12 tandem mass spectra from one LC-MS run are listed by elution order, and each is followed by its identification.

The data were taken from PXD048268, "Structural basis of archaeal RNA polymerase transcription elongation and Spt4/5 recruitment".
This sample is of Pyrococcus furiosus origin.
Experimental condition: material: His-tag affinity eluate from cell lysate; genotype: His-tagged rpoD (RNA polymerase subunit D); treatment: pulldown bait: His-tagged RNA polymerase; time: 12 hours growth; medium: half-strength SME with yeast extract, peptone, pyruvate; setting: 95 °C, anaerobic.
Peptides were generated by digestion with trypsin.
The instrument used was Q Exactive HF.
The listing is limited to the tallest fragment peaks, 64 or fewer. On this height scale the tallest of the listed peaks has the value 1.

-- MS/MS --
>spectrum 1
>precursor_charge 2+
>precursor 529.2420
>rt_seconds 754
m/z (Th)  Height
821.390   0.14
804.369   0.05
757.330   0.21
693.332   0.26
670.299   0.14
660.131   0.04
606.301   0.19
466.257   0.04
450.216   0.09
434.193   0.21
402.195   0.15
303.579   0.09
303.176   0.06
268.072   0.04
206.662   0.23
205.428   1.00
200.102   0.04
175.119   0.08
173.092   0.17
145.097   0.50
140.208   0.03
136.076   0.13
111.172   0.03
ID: TAQSGYM(ox)QR
How sure: 99%
Other contenders: n/a
Assignments:
a(2)	145.097
y(6)-CH4SO	693.332
y(7)-H2O²⁺	434.193
y(6)	757.330
y(5)-CH4SO	606.301
b(2)	173.092
y(7)-CH4SO	821.390
y(5)	670.299
Imm-Y	136.076
y(3)	450.216
y(1)	175.119
y(2)	303.176
int. AQ	200.102

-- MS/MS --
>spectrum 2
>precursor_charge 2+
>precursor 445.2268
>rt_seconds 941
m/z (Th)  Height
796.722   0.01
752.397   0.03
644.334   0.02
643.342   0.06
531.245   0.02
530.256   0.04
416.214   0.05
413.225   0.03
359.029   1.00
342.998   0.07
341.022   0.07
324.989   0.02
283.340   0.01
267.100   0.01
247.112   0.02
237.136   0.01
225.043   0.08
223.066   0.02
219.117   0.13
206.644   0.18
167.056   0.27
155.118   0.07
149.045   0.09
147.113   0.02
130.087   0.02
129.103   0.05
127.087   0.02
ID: M(ox)VLNGPDK
How sure: 90%
Other contenders: n/a
Assignments:
a(2)	219.117
y(6)	643.342
y(4)	416.214
y(1)-H2O	129.103
y(5)	530.256
precursor-CH4SO²⁺	413.225
y(1)	147.113
b(2)	247.112
y(1)-NH3	130.087

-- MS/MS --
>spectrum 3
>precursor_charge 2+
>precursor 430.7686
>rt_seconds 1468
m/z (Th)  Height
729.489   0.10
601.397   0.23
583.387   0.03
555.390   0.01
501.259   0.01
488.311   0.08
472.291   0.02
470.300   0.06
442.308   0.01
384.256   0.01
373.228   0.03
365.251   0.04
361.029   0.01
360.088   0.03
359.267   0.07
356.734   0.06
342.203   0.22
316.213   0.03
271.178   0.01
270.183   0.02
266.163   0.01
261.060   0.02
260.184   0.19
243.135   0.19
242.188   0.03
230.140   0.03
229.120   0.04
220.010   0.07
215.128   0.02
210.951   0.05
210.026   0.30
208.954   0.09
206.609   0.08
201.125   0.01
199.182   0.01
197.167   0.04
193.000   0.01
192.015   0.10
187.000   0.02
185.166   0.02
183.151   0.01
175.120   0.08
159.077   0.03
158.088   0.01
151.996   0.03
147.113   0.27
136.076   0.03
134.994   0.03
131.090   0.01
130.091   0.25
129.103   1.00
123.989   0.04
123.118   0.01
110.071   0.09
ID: MKIEVIK
How sure: 99%
Other contenders: n/a
Assignments:
y(1)-H2O	129.103
y(1)	147.113
y(5)	601.397
int. IEV	342.203
y(6)	729.489
y(4)	488.311
y(3)	359.267
y(4)-H2O	470.300
y(6)-NH3²⁺	356.734
y(6)²⁺	365.251
y(2)-H2O	242.188
b(3)	373.228
y(5)-H2O	583.387

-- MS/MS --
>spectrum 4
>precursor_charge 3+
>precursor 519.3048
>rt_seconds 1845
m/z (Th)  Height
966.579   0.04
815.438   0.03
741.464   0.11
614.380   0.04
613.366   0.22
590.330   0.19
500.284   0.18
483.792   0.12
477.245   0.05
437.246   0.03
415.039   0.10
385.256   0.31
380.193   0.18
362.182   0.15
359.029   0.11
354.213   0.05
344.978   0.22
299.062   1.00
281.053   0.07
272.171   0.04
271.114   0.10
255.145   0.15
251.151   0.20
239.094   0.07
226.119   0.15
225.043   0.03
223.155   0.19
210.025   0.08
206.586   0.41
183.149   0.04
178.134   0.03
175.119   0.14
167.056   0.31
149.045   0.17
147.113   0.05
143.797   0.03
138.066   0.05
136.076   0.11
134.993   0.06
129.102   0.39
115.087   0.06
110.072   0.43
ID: HIEPLPQKIDIPR
How sure: 99%
Other contenders: n/a
Assignments:
Imm-H	110.072
y(3)	385.256
y(5)	613.366
b(2)	251.151
a(2)	223.155
b(5)	590.330
y(4)	500.284
b(3)	380.193
y(2)-NH3	255.145
b(3)-H2O	362.182
int. PQ	226.119
y(1)	175.119
y(8)²⁺	483.792
y(6)	741.464
b(4)	477.245
int. PQK	354.213
y(2)	272.171
y(8)	966.579
b(7)	815.438

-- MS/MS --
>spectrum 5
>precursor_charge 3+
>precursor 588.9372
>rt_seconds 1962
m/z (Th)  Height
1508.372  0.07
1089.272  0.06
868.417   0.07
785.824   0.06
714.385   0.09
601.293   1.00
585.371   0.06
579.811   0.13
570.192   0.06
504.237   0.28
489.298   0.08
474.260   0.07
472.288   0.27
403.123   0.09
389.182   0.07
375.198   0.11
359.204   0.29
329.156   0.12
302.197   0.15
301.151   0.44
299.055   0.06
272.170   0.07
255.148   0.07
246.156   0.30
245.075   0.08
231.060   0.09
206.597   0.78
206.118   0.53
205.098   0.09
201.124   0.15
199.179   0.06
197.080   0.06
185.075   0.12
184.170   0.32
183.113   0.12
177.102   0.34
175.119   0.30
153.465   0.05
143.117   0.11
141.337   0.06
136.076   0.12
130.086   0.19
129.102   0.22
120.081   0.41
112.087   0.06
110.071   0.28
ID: GFTTGIDDEDLPEEAR
How sure: 90%
Other contenders: n/a
Assignments:
y(5)	601.293
y(5)²⁺	301.151
Imm-F	120.081
a(2)	177.102
y(1)	175.119
y(2)	246.156
y(4)	504.237
y(3)	375.198
b(2)	205.098
y(6)	714.385
b(4)-H2O	389.182
Imm-R-NH3	112.087

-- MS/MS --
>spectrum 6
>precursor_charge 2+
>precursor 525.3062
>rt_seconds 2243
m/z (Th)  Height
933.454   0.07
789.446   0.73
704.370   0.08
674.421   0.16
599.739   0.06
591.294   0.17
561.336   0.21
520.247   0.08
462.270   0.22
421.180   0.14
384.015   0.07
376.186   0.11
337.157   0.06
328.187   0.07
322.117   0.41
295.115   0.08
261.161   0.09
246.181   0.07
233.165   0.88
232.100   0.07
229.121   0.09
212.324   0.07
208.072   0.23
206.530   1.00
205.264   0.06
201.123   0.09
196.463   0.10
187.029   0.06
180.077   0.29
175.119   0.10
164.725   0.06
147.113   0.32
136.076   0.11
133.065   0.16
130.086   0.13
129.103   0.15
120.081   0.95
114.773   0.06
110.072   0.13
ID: FIDLVTVSR
How sure: 99%
Other contenders: n/a
Assignments:
Imm-F	120.081
a(2)	233.165
y(7)	789.446
y(4)	462.270
y(5)	561.336
y(6)	674.421
b(3)	376.186
y(1)	175.119
b(2)	261.161
int. VT	201.123
int. DLV	328.187

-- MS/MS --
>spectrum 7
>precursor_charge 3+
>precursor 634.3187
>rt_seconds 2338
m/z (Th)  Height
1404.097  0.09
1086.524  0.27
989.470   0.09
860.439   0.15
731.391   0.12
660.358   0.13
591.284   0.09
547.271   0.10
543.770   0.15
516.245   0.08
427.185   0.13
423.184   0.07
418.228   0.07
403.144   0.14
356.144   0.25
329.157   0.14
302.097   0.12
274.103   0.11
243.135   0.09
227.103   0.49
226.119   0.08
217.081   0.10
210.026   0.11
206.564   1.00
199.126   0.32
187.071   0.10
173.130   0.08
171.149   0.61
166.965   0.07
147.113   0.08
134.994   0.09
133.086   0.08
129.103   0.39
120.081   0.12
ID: VVTDGEITPEEALEEAAK
How sure: 90%
Other contenders: n/a
Assignments:
a(2)	171.149
y(1)-H2O	129.103
y(10)	1086.524
int. PEE	356.144
y(10)²⁺	543.770
y(8)	860.439
int. TDGE	403.144
y(6)	660.358
int. PEEA	427.185
int. DGE	302.097
y(7)	731.391
int. TDG	274.103
y(5)	547.271
y(9)	989.470
y(1)	147.113
y(4)	418.228

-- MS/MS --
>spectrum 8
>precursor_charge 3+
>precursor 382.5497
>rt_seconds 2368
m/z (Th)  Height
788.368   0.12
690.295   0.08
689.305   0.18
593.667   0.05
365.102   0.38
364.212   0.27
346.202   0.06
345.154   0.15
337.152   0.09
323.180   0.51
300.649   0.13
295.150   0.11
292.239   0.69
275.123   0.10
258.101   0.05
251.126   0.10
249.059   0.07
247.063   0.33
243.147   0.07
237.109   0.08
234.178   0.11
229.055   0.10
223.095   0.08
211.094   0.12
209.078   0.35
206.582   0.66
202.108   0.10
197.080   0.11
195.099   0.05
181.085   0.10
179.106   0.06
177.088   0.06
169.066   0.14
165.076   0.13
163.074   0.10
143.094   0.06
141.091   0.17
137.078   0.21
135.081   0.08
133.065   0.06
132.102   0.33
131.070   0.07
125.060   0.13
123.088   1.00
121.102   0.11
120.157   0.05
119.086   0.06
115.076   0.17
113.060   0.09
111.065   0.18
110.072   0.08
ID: HHGIEDVIII
How sure: 90%
Other contenders: n/a
Assignments:
y(1)	132.102
b(6)	689.305
b(6)²⁺	345.154
b(7)	788.368
b(2)	275.123
Imm-H	110.072

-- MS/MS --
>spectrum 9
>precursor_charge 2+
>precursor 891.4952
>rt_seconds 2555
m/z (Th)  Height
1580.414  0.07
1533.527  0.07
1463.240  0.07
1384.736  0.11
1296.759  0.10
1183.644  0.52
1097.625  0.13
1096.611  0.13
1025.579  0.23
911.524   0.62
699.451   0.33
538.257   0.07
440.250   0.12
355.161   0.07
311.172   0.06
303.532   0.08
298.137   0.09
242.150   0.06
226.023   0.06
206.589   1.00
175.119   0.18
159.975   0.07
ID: LGIDSISANPDAVQLIR
How sure: 90%
Other contenders: n/a
Assignments:
y(8)	911.524
y(11)	1183.644
y(6)	699.451
y(9)	1025.579
y(1)	175.119
y(10)	1096.611
int. QL	242.150

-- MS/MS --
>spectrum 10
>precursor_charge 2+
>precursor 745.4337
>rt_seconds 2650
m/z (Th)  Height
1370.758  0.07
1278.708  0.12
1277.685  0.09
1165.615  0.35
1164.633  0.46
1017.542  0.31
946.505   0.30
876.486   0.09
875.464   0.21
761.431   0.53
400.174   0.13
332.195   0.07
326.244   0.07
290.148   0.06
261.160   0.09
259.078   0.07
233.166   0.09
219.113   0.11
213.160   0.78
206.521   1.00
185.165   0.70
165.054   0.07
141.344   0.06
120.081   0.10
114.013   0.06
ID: VIIFAANPGYVIGR
How sure: 90%
Other contenders: n/a
Assignments:
b(2)	213.160
a(2)	185.165
y(7)	761.431
y(11)	1164.633
y(10)	1017.542
y(9)	946.505
y(8)	875.464
int. FA	219.113
Imm-F	120.081
int. IF	261.160
y(12)	1277.685
int. IF-CO	233.166
int. IFA	332.195
b(3)	326.244
int. FAA	290.148

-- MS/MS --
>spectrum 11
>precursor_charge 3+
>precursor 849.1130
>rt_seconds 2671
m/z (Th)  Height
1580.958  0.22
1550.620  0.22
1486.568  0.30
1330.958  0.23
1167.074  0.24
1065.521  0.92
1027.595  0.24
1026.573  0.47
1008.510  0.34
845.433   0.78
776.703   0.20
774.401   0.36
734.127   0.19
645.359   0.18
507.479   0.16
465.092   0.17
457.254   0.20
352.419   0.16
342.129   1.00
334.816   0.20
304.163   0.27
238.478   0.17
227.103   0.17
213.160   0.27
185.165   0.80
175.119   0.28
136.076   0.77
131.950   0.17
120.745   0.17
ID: IVTNIRDLTPEDLGYAELVEER
How sure: 90%
Other contenders: n/a
Assignments:
int. PED	342.129
y(9)	1065.521
a(2)	185.165
y(7)	845.433
Imm-Y	136.076
y(6)	774.401
y(8)	1008.510
y(1)	175.119
b(2)	213.160
y(2)	304.163
y(20)²⁺	1167.074
y(5)	645.359
int. PE	227.103

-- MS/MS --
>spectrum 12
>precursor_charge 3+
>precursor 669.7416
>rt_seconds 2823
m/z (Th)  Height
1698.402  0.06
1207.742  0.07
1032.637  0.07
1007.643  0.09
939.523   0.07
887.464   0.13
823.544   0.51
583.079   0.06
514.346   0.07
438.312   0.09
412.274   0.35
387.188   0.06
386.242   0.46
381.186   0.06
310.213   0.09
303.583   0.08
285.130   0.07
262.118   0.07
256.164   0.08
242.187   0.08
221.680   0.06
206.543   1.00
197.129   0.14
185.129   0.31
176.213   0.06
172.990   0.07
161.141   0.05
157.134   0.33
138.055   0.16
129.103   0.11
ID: ALAM(ox)GASLVGIALPVLKPAAK
How sure: 90%
Other contenders: n/a
Assignments:
y(8)	823.544
y(4)	386.242
y(8)²⁺	412.274
a(2)	157.134
b(2)	185.129
int. PV	197.129
b(10)	887.464
y(1)-H2O	129.103
int. LPV	310.213
y(10)	1007.643
b(3)	256.164
int. LK	242.187